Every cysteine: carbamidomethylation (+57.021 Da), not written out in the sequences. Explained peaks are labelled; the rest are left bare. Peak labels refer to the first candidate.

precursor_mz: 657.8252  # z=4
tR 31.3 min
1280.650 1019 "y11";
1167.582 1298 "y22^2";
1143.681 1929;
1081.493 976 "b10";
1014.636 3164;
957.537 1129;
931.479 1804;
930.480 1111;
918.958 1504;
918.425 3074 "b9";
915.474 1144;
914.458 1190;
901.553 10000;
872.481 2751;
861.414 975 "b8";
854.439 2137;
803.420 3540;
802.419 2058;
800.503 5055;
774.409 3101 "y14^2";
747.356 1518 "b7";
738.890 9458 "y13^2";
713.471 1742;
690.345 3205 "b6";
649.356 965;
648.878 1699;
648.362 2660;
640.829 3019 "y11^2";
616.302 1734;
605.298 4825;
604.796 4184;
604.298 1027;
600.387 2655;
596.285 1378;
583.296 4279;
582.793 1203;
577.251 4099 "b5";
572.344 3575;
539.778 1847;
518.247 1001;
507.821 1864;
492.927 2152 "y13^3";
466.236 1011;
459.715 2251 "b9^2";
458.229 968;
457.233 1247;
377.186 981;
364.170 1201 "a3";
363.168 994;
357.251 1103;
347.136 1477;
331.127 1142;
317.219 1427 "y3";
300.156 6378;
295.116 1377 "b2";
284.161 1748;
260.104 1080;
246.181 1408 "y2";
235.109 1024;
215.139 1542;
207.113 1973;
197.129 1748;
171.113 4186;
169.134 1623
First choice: [Carbamyl]-NHPGQIGNGYAPVLDCHTSHIAVK, very low
Measured neutral mass: 2627.272 Da

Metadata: The origin of the sample is Arabidopsis thaliana. Conditions of this sample: material: whole seedlings; time: 11 days old. Digestion: trypsin. The fragmentation method was HCD, and the measurements were made on Orbitrap Fusion Lumos.